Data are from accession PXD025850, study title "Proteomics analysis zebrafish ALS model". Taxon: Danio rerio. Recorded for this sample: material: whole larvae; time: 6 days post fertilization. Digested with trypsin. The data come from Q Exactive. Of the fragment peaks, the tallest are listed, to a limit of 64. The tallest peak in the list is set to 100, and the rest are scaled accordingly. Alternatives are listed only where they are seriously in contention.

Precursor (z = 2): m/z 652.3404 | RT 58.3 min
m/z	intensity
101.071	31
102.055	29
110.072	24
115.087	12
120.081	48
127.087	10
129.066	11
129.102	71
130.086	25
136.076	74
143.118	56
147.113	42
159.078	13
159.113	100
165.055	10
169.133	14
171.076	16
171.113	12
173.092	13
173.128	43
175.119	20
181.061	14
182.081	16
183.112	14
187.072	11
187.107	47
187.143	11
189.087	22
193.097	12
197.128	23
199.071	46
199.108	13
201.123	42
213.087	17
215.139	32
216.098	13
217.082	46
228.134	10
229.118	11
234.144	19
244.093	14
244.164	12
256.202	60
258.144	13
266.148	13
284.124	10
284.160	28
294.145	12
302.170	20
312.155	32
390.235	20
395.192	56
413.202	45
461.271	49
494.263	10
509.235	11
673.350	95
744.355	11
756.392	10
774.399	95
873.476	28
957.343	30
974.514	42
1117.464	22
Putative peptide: ESITVTPDAGSVK (prob. 99%)
PTMs: none
Formula: C55H94N14O22
Monoisotopic mass: 1302.6667 Da
Mass error: -0.4 ppm
Bond coverage: 7 of 12
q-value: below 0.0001
Order not fixed by the main ion series: E1-S2, T4-V5, P7-D8, G10-V12
Fragment annotation: 102.06 is a1+, 129.10 is y1-H2O+, 130.09 is y1-NH3+, 147.11 is y1+, 189.09 is a2+, 199.07 is b2-H2O+, 216.10 is int(AGS), 217.08 is b2+, 244.09 is int(DAG), 284.12 is int(PDA), 302.17 is a3+, 312.16 is b3-H2O+, 390.24 is y4+, 413.20 is b4-H2O+, 461.27 is y5+, 673.35 is y7+, 756.39 is y8-H2O+, 774.40 is y8+, 974.51 is y10+